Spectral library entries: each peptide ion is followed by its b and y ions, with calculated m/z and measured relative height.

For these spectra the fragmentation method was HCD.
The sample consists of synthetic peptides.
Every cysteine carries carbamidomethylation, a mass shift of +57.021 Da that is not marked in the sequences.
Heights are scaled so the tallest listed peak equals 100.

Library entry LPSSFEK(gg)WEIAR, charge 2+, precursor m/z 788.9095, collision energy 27
• mz=175.119, rel_int=5, label=y1
• mz=211.144, rel_int=7, label=b2
• mz=246.156, rel_int=7, label=y2
• mz=298.176, rel_int=5, label=b3
• mz=359.240, rel_int=8, label=y3
• mz=488.283, rel_int=9, label=y4
• mz=532.277, rel_int=3, label=b5
• mz=596.809, rel_int=2, label=y8^2
• mz=661.319, rel_int=5, label=b6
• mz=674.362, rel_int=14, label=y5
• mz=683.841, rel_int=12, label=y10^2
• mz=732.367, rel_int=100, label=y11^2
• mz=903.457, rel_int=6, label=b7
• mz=916.500, rel_int=12, label=y6
• mz=1045.542, rel_int=17, label=y7
• mz=1089.536, rel_int=5, label=b8
• mz=1192.611, rel_int=11, label=y8
• mz=1218.579, rel_int=4, label=b9
• mz=1279.643, rel_int=14, label=y9
• mz=1331.663, rel_int=3, label=b10
• mz=1366.675, rel_int=27, label=y10
• mz=1463.728, rel_int=4, label=y11

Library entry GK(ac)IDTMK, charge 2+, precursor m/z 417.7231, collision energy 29
• mz=147.113, rel_int=20, label=y1
• mz=228.134, rel_int=51, label=b2
• mz=278.153, rel_int=17, label=y2
• mz=341.218, rel_int=3, label=b3
• mz=379.201, rel_int=29, label=y3
• mz=389.212, rel_int=12, label=y6^2
• mz=494.228, rel_int=36, label=y4
• mz=607.312, rel_int=100, label=y5

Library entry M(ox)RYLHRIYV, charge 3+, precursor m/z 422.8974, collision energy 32
• mz=118.086, rel_int=29, label=y1
• mz=281.150, rel_int=17, label=y2
• mz=304.144, rel_int=13, label=b2
• mz=344.200, rel_int=25, label=y5^2
• mz=359.179, rel_int=6, label=b5^2
• mz=437.229, rel_int=100, label=b6^2
• mz=467.207, rel_int=27, label=b3
• mz=493.771, rel_int=24, label=b7^2
• mz=550.335, rel_int=45, label=y4
• mz=560.325, rel_int=6, label=y8^2
• mz=575.303, rel_int=17, label=b8^2
• mz=580.291, rel_int=22, label=b4
• mz=687.394, rel_int=45, label=y5
• mz=717.350, rel_int=4, label=b5
• mz=800.478, rel_int=2, label=y6